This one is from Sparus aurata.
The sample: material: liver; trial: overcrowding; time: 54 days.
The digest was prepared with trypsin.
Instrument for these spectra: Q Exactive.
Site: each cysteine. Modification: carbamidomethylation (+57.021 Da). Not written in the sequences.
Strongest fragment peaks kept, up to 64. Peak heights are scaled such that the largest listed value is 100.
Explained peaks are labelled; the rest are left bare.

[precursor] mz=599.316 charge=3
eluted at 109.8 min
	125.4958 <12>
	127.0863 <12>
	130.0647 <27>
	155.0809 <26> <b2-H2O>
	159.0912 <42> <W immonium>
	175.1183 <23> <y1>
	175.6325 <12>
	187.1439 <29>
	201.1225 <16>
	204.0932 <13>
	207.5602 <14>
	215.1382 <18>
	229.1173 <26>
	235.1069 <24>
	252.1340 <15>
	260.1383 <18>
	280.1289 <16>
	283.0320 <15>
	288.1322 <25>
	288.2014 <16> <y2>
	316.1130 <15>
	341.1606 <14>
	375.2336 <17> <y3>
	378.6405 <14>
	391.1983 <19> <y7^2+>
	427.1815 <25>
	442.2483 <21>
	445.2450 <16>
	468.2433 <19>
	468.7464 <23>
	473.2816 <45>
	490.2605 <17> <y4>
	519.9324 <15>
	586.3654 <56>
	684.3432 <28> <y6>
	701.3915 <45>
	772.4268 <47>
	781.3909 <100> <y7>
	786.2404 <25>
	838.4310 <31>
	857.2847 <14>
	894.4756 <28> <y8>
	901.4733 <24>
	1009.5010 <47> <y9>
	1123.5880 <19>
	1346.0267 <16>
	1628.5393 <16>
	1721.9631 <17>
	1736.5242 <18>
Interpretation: ATTWTLIDLPGHDSLR
Chance of being right: 99%
Runners-up: n/a
Molecular formula: C80H126N22O25
Calculated mass: 1794.9264 Da
Intensity explained: 30%
Neutral mass: 1794.926 Da
Order taken from the database: A1-I7, G11-H12